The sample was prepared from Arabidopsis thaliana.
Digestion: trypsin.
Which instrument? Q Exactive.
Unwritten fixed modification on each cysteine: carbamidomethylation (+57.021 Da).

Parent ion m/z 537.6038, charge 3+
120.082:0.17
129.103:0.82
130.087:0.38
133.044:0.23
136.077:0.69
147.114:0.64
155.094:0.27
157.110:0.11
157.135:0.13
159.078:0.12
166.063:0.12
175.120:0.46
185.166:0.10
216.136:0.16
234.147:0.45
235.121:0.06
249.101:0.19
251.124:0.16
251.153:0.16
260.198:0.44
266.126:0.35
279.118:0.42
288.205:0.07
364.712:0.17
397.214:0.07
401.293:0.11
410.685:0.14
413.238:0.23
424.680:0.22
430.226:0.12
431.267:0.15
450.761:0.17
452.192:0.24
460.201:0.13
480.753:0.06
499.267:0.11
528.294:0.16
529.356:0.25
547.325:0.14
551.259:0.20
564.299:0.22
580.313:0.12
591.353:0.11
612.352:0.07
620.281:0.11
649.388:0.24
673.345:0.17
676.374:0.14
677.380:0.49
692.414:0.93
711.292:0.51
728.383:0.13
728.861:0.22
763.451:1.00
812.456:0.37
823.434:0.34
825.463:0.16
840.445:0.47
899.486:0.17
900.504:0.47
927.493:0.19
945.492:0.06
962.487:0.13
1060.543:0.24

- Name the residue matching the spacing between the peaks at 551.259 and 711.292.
  The observed gap, 160.033, agrees with the residue mass of cysteine (C) with carbamidomethylation, 160.031.

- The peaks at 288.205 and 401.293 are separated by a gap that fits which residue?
  Here the gap is 113.088, a match for leucine or isoleucine (L/I) with its residue mass of 113.084.

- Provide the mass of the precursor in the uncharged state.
  1609.790 Da, i.e. (m/z − 1.00728) × 3.

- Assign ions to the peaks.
  y1 175.120; y2 288.205; y3 401.293; y4 529.356; y5 692.414; y6 763.451; y7 900.504; y7++ 450.761; y8 1060.543; y9++ 580.313; y11++ 673.345; b2 266.126; b4 452.192; b5 551.259; b6 711.292; b7++ 424.680; b8++ 460.201; y1-H2O 157.110; y12-NH3++ 728.861; b2-NH3 249.101; Imm-C(cam) 133.044; Imm-Y 136.077

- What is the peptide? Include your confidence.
  HQADVCHAYQILR
Assignment confidence: 0.99
Alternatives: none close

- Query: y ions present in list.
  y1, y2, y3, y4, y5, y6, y7, y8, y9 and y11.

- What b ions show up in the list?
  b2, b4, b5, b6, b7 and b8.

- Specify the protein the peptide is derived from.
  Vacuolar-processing enzyme beta-isozyme (bVPE, Q39044), residues 67 to 79.